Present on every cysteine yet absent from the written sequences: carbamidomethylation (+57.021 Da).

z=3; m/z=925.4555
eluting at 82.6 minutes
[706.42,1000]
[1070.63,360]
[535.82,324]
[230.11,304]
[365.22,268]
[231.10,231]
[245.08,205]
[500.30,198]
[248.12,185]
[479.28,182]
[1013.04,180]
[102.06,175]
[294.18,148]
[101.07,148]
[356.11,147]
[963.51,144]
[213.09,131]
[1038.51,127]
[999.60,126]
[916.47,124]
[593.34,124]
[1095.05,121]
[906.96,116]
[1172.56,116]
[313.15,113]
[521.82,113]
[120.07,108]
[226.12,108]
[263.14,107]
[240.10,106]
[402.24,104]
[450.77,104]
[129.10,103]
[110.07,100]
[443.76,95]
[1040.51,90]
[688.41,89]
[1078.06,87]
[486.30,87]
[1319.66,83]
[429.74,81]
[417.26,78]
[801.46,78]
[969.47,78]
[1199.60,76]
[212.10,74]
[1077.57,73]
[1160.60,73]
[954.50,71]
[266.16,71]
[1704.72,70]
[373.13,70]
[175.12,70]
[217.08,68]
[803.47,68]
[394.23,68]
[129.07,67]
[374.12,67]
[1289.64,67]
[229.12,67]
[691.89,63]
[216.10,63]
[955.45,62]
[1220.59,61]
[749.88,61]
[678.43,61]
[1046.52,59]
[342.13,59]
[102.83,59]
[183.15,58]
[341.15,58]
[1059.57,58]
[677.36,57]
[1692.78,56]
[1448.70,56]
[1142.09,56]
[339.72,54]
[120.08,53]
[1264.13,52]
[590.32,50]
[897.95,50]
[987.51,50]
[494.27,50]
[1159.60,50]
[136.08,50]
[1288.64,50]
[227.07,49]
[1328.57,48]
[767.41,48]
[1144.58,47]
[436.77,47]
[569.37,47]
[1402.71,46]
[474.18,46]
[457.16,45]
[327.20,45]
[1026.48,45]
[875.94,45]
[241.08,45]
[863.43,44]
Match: HKLDVIPPVAPQSPDMSLVEEDEQT
Confidence in the match: 0.99
Other candidates: nothing close
Error: -1.2 ppm
Measured neutral mass: 2773.345 Da
Order not fixed by the main ion series: H1-K2, L3-D4, P11-S13, P14-S17
Ions assigned: [(101.07, "Q immonium"), (102.06, "y1-H2O"), (110.07, "H immonium"), (120.07, "y1"), (213.09, "internal PD"), (216.10, "internal QS"), (217.08, "internal ED-CO"), (226.12, "internal PQ"), (227.07, "internal ED-H2O"), (229.12, "internal LD"), (230.11, "y2-H2O"), (231.10, "y2-NH3"), (245.08, "internal ED"), (248.12, "y2"), (266.16, "b2"), (294.18, "internal PPV"), (313.15, "internal PQS"), (356.11, "internal EED-H2O"), (365.22, "internal PPVA"), (373.13, "internal DEQ"), (374.12, "internal EED"), (402.24, "b7 2+"), (450.77, "b8 2+"), (474.18, "y4-H2O"), (494.27, "b4"), (500.30, "b9 2+"), (535.82, "b10 2+"), (590.32, "internal PPVAPQ"), (593.34, "b5"), (688.41, "b6-H2O"), (691.89, "b13 2+"), (706.42, "b6"), (803.47, "b7"), (897.95, "b17-H2O 2+"), (906.96, "b17 2+"), (954.50, "b18-H2O 2+"), (963.51, "b18 2+"), (999.60, "b9"), (1013.04, "b19 2+"), (1070.63, "b10"), (1077.57, "b20 2+"), (1142.09, "b21 2+"), (1199.60, "b22 2+"), (1264.13, "b23 2+"), (1704.72, "y15")]

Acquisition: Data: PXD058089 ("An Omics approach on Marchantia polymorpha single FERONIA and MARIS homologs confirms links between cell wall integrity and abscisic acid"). Species of origin: Marchantia polymorpha. Sample details: run type: fraction series; material: thallus with rhizoids; pooled conditions: Tak-1, Tak-2, Mpfer-1, Mpmri-1; extract: strong cation exchange fractionation; fraction: SCX fraction 8. Enzymatic digestion was performed using trypsin. Acquisition details: instrument Q Exactive Plus, fragmentation HCD.